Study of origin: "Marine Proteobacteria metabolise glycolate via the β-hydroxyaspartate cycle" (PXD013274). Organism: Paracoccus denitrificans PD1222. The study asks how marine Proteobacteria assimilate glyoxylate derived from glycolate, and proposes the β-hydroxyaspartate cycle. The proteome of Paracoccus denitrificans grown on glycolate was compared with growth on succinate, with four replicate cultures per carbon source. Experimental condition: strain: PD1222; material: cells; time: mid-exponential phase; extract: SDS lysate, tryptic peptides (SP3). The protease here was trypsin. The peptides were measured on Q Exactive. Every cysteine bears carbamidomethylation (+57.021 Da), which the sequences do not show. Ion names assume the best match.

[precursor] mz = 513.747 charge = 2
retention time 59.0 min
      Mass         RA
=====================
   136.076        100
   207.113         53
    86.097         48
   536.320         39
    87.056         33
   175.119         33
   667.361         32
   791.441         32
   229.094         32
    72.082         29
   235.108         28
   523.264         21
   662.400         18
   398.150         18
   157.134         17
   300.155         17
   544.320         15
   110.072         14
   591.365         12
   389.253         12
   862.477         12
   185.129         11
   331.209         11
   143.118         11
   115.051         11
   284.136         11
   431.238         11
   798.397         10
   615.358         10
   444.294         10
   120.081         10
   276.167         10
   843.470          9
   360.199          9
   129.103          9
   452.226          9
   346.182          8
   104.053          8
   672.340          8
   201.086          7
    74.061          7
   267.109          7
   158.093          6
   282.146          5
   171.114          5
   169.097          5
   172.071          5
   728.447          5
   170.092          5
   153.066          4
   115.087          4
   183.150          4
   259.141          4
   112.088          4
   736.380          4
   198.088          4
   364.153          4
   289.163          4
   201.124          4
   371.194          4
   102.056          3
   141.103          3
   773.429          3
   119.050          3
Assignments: 175.119 y1 +R, 276.167 y2 +T, 389.253 y3 +L, 536.320 y4 +F, 667.361 y5 +M, 798.397 y6 +M, 115.051 b2 +GG, 229.094 b3 +N, 158.093 y1-17, 259.141 y2-17, 87.056 a2, 74.061 T immonium, 86.097 L/I immonium, 104.053 M immonium, 112.088 R-17 immonium, 120.081 F immonium
Peptide call: GGNMMFLTR
Conf.: 99%
Mods: none | Explained intensity: 33% | Backbone bonds with an ion: 7 of 8 | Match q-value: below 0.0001 | Measured neutral mass: 1025.479 Da | Residues whose order the peaks leave open: none
Another precursor seems to contribute: ALDLAIAGAGR [z=2] - 185.129 b2, 300.155 b3, 360.199 y4, 431.238 y5, 544.320 y6, 615.358 y7, 728.447 y8, 843.470 y9